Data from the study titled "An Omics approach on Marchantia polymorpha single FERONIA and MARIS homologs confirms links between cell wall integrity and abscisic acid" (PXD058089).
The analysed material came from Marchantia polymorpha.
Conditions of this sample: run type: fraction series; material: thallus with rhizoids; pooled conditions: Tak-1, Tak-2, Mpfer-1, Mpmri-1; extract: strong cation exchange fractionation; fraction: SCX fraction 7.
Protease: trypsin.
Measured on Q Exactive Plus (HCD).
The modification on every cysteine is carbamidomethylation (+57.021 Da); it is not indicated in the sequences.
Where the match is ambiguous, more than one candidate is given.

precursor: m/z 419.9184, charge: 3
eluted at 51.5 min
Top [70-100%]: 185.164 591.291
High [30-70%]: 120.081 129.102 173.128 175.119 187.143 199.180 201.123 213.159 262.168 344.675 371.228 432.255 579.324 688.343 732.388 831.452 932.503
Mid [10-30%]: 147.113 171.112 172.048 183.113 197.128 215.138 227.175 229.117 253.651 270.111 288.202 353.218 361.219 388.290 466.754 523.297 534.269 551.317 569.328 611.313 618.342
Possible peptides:
1. VLITVNDDKIK [secure]
Mods: none; Monoisotopic mass: 1256.7340 Da; Precursor mass error: -0.5 ppm; Matched intensity: 33%; From protein: Uncharacterized protein (AXG93_2024s1060, A0A176VJA8); Location: 145-155; Protein's organism: Marchantia polymorpha
Assignments: a2 = 185.164, y6 = 732.388, y8 = 932.503, b2 = 213.159, y7 = 831.452, y1-H2O = 129.102, y8^2+ = 466.754, y1 = 147.113, y5 = 618.342, y9^2+ = 523.297, y3 = 388.290